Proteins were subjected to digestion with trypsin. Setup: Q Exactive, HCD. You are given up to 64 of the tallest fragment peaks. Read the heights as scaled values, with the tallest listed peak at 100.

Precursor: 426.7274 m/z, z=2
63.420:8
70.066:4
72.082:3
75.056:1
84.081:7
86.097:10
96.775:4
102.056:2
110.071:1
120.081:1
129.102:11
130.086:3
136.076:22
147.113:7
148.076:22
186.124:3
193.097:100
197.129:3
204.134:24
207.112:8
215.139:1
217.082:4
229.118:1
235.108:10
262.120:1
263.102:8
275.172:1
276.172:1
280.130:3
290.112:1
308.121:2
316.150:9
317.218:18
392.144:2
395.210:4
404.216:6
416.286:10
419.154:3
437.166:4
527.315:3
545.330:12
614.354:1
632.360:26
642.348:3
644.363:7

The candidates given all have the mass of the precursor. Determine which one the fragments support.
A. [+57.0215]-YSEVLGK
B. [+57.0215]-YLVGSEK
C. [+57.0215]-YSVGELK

The answer is A.

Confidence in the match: 0.85
Peaks accounted for: 72.082 immonium V, 84.081 immonium K-NH3, 86.097 immonium L/I, 102.056 immonium E, 129.102 y1-H2O, 130.086 y1-NH3, 136.076 immonium Y, 147.113 y1, 186.124 y2-H2O, 193.097 a1, 204.134 y2, 217.082 int SE, 229.118 int EV, 280.130 a2, 290.112 b2-H2O, 308.121 b2, 316.150 int SEV, 317.218 y3, 416.286 y4, 419.154 b3-H2O, 437.166 b3, 527.315 y5-H2O, 545.330 y5, 614.354 y6-H2O, 632.360 y6